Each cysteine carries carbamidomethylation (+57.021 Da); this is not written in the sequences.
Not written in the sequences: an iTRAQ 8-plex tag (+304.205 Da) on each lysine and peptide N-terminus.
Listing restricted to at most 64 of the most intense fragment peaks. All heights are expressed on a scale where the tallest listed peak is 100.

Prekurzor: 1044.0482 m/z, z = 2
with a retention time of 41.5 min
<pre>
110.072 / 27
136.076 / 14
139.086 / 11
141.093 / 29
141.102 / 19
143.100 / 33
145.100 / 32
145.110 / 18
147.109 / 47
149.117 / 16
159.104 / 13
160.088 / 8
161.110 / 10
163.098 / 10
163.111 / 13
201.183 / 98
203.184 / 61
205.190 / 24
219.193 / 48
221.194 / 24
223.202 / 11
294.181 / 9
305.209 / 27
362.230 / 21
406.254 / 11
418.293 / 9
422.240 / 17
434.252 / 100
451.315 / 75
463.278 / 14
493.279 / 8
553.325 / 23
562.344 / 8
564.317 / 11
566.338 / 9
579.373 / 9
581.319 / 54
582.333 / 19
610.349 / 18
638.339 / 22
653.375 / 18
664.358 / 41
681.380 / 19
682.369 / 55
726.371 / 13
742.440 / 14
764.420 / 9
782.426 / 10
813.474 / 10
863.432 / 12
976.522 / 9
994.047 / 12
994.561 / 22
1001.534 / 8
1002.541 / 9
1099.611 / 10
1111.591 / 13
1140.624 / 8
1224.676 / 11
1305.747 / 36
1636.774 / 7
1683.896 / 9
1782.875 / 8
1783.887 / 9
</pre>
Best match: GTFATLSELHCDK
P(correct): 99%
Precursor error: -7.7 ppm | Explained intensity: 21% | Cleavages seen: 10 of 12 | Organism: Homo sapiens | Precursor neutral mass: 2086.082 Da
Peak labels:
- 451.315: y1
- 110.072: H immonium
- 305.209: intact tag
- 362.230: b1
- 681.380: b4
- 610.349: b3
- 463.278: b2
- 1111.591: b8
- 726.371: y3
- 863.432: y4
- 1224.676: b9
- 782.426: b5
- 566.338: y2
- 976.522: y5
- 764.420: b5-18
- 1636.774: b12

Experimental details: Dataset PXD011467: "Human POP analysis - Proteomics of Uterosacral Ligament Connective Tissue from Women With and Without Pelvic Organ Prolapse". The sample derives from Homo sapiens. Recorded for this sample: material: uterosacral ligament connective tissue. Protein cleavage by trypsin. The data come from Q Exactive.